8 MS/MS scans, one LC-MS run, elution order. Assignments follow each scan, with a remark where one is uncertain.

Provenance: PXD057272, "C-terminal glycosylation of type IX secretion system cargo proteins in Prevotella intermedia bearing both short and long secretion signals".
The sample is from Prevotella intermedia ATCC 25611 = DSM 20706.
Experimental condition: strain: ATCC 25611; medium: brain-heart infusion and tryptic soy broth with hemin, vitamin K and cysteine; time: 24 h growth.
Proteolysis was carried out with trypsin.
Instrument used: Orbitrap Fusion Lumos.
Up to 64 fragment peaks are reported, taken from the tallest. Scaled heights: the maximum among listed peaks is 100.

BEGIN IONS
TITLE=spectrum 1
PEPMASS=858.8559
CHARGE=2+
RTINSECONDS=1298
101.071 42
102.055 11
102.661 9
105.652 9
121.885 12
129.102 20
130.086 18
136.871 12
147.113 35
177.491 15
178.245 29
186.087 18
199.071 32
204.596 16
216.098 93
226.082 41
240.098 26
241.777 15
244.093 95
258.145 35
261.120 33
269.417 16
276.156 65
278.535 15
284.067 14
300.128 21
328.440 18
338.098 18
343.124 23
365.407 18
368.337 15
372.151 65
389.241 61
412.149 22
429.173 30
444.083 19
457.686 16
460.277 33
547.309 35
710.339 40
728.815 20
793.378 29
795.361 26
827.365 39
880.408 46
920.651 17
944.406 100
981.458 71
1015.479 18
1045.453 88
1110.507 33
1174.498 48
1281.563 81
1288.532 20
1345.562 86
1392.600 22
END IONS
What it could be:
* NEQGNETSM[Oxidation]M[Dioxidation]SALEK - fairly high
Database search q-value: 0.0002; Precursor neutral mass: 1715.697 Da
Fragment matches: 101.071 is imm(Q) | 102.055 is imm(E) | 129.102 is y1-H2O | 130.086 is y1-NH3 | 147.113 is y1 | 186.087 is internal-QG | 216.098 is a2 | 226.082 is b2-H2O | 244.093 is b2 | 258.145 is y2-H2O | 276.156 is y2 | 300.128 is internal-QGN | 372.151 is b3 | 389.241 is y3 | 412.149 is b4-NH3 | 429.173 is b4 | 460.277 is y4 | 547.309 is y5 | 710.339 is y6 | 793.378 is y7-CH4SO | 880.408 is y8-CH4SO | 944.406 is y8 | 981.458 is y9-CH4SO | 1045.453 is y9 | 1174.498 is y10 | 1281.563 is y12-CH4SO | 1288.532 is y11 | 1345.562 is y12

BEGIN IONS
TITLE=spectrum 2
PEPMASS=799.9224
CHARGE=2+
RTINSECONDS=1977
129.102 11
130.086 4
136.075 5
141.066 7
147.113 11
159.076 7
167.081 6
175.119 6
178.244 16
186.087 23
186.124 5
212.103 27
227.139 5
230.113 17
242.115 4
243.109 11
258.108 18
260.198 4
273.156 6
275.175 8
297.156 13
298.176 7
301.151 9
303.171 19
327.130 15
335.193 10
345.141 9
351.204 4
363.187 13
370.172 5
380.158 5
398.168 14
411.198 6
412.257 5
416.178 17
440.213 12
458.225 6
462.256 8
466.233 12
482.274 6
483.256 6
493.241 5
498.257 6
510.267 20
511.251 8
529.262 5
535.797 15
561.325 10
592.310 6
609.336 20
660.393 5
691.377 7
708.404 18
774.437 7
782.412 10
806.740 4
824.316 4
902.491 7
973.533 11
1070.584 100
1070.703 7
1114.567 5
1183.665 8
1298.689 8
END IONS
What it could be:
* ASAT[Formyl]GLPAQNVVVSEK - medium
Precursor neutral mass: 1597.830 Da
Fragment matches: 129.102 is y1-H2O | 130.086 is y1-NH3 | 141.066 is b2-H2O | 147.113 is y1 | 159.076 is b2 | 212.103 is b3-H2O | 230.113 is b3 | 243.109 is internal-QN | 258.108 is internal-AT[Formyl]G | 297.156 is internal-PAQ | 345.141 is internal-SAT[Formyl]G | 363.187 is y3 | 398.168 is b5-H2O | 411.198 is internal-PAQN | 412.257 is internal-NVVV | 416.178 is b5 | 462.256 is y4 | 510.267 is internal-PAQNV | 511.251 is b6-H2O | 529.262 is b6 | 535.797 is y10^2+ | 561.325 is y5 | 609.336 is internal-PAQNVV | 660.393 is y6 | 774.437 is y7 | 902.491 is y8 | 973.533 is y9 | 1070.584 is y10 | 1183.665 is y11

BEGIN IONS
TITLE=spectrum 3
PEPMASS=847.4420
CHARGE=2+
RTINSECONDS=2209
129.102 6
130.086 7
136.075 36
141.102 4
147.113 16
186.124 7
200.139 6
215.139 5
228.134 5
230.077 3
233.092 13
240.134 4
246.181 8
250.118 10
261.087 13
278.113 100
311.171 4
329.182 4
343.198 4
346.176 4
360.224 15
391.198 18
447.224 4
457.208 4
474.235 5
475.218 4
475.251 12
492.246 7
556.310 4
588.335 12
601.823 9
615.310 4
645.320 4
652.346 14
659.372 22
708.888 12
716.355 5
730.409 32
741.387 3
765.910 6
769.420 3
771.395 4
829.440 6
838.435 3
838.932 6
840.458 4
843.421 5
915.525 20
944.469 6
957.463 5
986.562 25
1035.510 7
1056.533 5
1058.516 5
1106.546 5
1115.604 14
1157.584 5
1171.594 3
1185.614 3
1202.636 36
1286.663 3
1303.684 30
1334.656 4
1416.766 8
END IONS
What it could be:
* YNLTSEAK[Carbamidomethyl]AALDNVK - fairly high
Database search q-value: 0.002; Precursor neutral mass: 1692.869 Da
Fragment matches: 129.102 is y1-H2O | 130.086 is y1-NH3 | 136.075 is imm(Y) | 147.113 is y1 | 200.139 is internal-NL-CO | 215.139 is internal-LT | 228.134 is internal-NL | 230.077 is internal-DN | 246.181 is y2 | 250.118 is a2 | 261.087 is b2-NH3 | 278.113 is b2 | 311.171 is internal-NLT-H2O | 329.182 is internal-NLT | 343.198 is y3-NH3 | 360.224 is y3 | 391.198 is b3 | 474.235 is b4-H2O | 475.218 is b4-NH3 | 475.251 is y4 | 492.246 is b4 | 588.335 is y5 | 601.823 is y11^2+ | 652.346 is y12^2+ | 659.372 is y6 | 708.888 is y13^2+ | 730.409 is y7 | 765.910 is y14^2+ | 838.435 is precursor-H2O^2+ | 838.932 is precursor-NH3^2+ | 915.525 is y8 | 986.562 is y9 | 1035.510 is b9 | 1106.546 is b10 | 1115.604 is y10 | 1185.614 is y11-NH3 | 1202.636 is y11 | 1286.663 is y12-NH3 | 1303.684 is y12 | 1334.656 is b12 | 1416.766 is y13

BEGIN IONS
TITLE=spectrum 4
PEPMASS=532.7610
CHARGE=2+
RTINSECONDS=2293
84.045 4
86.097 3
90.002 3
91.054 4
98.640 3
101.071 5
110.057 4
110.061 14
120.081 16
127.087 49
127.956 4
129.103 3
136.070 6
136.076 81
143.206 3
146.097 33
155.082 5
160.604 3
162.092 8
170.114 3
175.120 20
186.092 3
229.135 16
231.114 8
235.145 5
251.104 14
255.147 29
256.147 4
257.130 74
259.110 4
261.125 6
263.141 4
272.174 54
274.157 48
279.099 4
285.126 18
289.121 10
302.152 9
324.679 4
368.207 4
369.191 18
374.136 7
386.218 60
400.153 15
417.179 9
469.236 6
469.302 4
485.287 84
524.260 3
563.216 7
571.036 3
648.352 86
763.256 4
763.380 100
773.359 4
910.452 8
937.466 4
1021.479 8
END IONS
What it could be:
* [Delta:H(2)C(2)]-QFDYVNPR - fairly high
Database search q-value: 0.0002; Precursor neutral mass: 1063.507 Da
Fragment matches: 84.045 is imm(Q-NH3) | 101.071 is imm(Q) | 120.081 is imm(F) | 127.087 is a1 | 136.076 is imm(Y) | 155.082 is b1 | 175.120 is y1 | 235.145 is internal-YV-CO | 251.104 is internal-DY-CO | 255.147 is y2-NH3 | 263.141 is internal-YV | 272.174 is y2 | 274.157 is a2 | 279.099 is internal-DY | 285.126 is b2-NH3 | 302.152 is b2 | 324.679 is y5^2+ | 368.207 is y3-H2O | 369.191 is y3-NH3 | 386.218 is y3 | 400.153 is b3-NH3 | 417.179 is b3 | 485.287 is y4 | 563.216 is b4-NH3 | 648.352 is y5 | 763.380 is y6 | 910.452 is y7

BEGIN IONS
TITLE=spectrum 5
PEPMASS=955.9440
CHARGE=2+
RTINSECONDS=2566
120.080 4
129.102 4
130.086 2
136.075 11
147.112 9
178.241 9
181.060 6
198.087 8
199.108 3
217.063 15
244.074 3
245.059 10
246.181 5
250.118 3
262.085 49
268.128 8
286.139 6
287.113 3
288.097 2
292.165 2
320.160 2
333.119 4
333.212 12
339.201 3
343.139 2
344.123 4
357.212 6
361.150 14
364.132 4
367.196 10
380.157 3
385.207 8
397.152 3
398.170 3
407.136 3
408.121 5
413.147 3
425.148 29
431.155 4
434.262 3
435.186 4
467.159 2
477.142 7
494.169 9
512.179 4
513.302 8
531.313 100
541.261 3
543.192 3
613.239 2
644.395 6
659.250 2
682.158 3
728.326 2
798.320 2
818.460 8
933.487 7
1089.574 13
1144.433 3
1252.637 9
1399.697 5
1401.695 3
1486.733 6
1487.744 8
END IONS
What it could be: unidentified
Precursor neutral mass: 1909.873 Da

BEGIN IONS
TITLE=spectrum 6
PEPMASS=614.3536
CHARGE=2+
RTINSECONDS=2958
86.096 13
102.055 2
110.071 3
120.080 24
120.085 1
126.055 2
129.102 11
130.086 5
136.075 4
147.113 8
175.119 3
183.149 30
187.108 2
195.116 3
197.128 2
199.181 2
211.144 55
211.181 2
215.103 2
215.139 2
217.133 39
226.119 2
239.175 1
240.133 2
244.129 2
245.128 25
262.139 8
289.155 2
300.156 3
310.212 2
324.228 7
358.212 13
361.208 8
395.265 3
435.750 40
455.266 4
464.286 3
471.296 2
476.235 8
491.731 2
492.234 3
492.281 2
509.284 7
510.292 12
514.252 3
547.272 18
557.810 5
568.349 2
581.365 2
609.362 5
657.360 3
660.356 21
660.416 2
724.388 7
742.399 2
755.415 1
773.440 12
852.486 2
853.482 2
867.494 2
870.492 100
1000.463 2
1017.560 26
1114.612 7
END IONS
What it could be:
* LPFPLIADVDK - high
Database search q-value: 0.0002; Precursor neutral mass: 1226.693 Da
Fragment matches: 86.096 is imm(L/I) | 120.080 is imm(F) | 129.102 is y1-H2O | 130.086 is y1-NH3 | 147.113 is y1 | 183.149 is a2 | 187.108 is internal-DV-CO | 211.144 is b2 | 215.103 is internal-DV | 217.133 is internal-PF-CO | 244.129 is y2-H2O | 245.128 is internal-PF | 262.139 is y2 | 300.156 is internal-IAD | 324.228 is internal-PLI | 358.212 is b3 | 361.208 is y3 | 395.265 is internal-PLIA | 435.750 is y8^2+ | 455.266 is b4 | 471.296 is internal-FPLI | 476.235 is y4 | 509.284 is y9^2+ | 510.292 is internal-PLIAD | 547.272 is y5 | 557.810 is y10^2+ | 568.349 is b5 | 609.362 is internal-PLIADV | 660.356 is y6 | 773.440 is y7 | 852.486 is y8-H2O | 867.494 is b8 | 870.492 is y8 | 1017.560 is y9 | 1114.612 is y10

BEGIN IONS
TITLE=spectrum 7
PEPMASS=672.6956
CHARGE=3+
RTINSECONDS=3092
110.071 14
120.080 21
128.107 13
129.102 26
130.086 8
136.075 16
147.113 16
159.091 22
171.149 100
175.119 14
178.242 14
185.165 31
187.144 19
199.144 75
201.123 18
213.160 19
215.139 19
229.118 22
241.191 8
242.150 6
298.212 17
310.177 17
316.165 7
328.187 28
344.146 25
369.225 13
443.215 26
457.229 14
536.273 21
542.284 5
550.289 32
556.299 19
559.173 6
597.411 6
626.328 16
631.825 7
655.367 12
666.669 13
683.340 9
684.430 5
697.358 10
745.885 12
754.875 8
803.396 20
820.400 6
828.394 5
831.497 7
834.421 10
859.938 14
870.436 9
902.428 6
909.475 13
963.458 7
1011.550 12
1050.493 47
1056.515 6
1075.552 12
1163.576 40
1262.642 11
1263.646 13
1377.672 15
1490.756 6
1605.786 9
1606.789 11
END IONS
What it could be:
* VVVIDLDVISE[Methyl]HFPEYK - low
* VVVIDLDVISEHFPE[Methyl]YK - very low
These differ only in where the modification sits.
Precursor neutral mass: 2015.065 Da
Fragment matches (top candidate): 110.071 is imm(H) | 120.080 is imm(F) | 129.102 is y1-H2O | 130.086 is y1-NH3 | 136.075 is imm(Y) | 147.113 is y1 | 171.149 is a2 | 185.165 is internal-VI-CO | 199.144 is b2 | 201.123 is internal-IS | 213.160 is internal-VI | 229.118 is internal-ID | 298.212 is b3 | 310.177 is y2 | 328.187 is internal-VID | 344.146 is internal-DLD | 443.215 is internal-DLDV | 457.229 is internal-IDLD | 536.273 is y4 | 631.825 is y10^2+ | 683.340 is y5 | 745.885 is y12^2+ | 803.396 is y13^2+ | 820.400 is y6 | 859.938 is y14^2+ | 909.475 is y15^2+ | 963.458 is y7 | 1050.493 is y8 | 1163.576 is y9 | 1262.642 is y10 | 1263.646 is y10 iso1 | 1377.672 is y11 | 1490.756 is y12 | 1605.786 is y13 | 1606.789 is y13 iso1

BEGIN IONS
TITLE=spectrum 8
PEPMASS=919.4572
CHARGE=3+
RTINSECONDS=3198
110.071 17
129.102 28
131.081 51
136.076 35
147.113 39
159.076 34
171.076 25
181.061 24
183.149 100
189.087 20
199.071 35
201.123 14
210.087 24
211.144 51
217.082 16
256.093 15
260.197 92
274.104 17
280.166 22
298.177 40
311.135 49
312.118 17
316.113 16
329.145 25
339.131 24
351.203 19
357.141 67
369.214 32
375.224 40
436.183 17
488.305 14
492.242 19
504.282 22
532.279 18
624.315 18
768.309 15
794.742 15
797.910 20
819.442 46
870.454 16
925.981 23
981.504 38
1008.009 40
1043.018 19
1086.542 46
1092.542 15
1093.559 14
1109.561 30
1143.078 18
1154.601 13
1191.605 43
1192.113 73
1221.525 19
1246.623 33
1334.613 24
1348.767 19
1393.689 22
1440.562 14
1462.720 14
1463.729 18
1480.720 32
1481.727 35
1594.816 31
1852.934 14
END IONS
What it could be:
* ESGTPLSAYSGILSFHQSGW[Oxidation]FIDLK - medium
Precursor neutral mass: 2755.350 Da
Fragment matches: 110.071 is imm(H) | 129.102 is y1-H2O | 131.081 is internal-GT-CO | 136.076 is imm(Y) | 147.113 is y1 | 159.076 is internal-GT | 183.149 is internal-PL-CO | 189.087 is a2 | 199.071 is b2-H2O | 201.123 is internal-LS | 211.144 is internal-PL | 217.082 is b2 | 256.093 is b3-H2O | 260.197 is y2 | 274.104 is b3 | 280.166 is internal-PLS-H2O | 298.177 is internal-PLS | 357.141 is b4-H2O | 369.214 is internal-GTPL | 375.224 is y3 | 488.305 is y4 | 532.279 is internal-PLSAY | 819.442 is y6-H2O | 925.981 is y16^2+ | 981.504 is y8 | 1043.018 is y18^2+ | 1086.542 is y19^2+ | 1092.542 is y9-NH3 | 1109.561 is y9 | 1143.078 is y20^2+ | 1191.605 is y21^2+ | 1192.113 is y21^2+ iso1 | 1246.623 is y10 | 1393.689 is y11 | 1462.720 is y12-H2O | 1463.729 is y12-H2O iso1 | 1480.720 is y12 | 1481.727 is y12 iso1